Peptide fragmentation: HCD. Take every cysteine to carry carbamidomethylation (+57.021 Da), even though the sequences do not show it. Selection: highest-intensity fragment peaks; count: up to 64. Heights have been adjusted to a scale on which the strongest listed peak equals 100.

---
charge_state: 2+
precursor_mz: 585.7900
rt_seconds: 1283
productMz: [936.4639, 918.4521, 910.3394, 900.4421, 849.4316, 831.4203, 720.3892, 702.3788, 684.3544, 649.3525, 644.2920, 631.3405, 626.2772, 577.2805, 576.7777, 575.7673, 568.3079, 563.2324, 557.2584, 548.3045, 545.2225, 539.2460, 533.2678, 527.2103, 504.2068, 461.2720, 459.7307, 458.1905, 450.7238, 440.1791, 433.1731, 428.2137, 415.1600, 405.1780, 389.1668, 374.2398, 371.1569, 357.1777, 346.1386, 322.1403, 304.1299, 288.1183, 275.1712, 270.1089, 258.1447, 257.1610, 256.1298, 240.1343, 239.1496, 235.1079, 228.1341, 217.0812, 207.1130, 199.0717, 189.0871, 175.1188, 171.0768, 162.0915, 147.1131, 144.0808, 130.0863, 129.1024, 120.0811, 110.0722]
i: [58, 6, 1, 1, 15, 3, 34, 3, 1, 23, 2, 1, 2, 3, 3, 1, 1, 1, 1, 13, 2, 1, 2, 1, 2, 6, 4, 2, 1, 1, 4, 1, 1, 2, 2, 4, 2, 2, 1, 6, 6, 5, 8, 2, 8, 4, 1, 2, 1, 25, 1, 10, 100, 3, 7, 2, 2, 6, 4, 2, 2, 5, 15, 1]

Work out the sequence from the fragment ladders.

The precursor at m/z 585.7900, charge 2+, has a neutral mass of 1169.565 Da.

Series: y; read from: C-terminus; start: water plus a proton (19.018):
y1 147.1131: +128.0953 = K
y2 275.1712: +128.0581 = Q
y3 374.2398: +99.0686 = V
y4 461.2720: +87.0322 = S
y5 548.3045: +87.0325 = S
y6 649.3525: +101.0480 = T
y7 720.3892: +71.0367 = A
y8 849.4316: +129.0424 = E
y9 936.4639: +87.0323 = S
Step from the final y ion to the whole peptide (MH+): 234.11 = a gap consistent with A + Y, or F + S, or H + P

b-ion series, N-terminus onward, starting at 1.007 (a proton):
b2 235.1079: +234.1006 = a gap consistent with A + Y, or F + S, or H + P
b3 322.1403: +87.0324 = S

Partial sequence: <gap 234.1006>SEATSSVQK.

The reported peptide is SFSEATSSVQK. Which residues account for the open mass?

Gap 234.1006 -> SF (234.100)
Whole peptide: calculated 1169.556 Da, measured 1169.565.

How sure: 99%
Matched peaks:
y1	147.1131
y2	275.1712
y3	374.2398
y4	461.2720
y5	548.3045
y6	649.3525
y7	720.3892
y8	849.4316
y9	936.4639
b2	235.1079
b3	322.1403
y1-18	129.1024
y1-17	130.0863
y2-18	257.1610
y2-17	258.1447
y6-18	631.3405
y7-18	702.3788
y8-18	831.4203
y9-18	918.4521
y9-18^2	459.7307
y10-18^2	533.2678
b3-18	304.1299
b4-18	433.1731
b5-18	504.2068
a2	207.1130
p-18^2	576.7777
int TS-18	171.0768
int TS	189.0871
int SE-18	199.0717
int SE	217.0812
int VQ	228.1341
int SEA-18	270.1089
int SEA	288.1183
int SEAT	389.1668
imm. F	120.0811
p-18^2 isotope	577.2805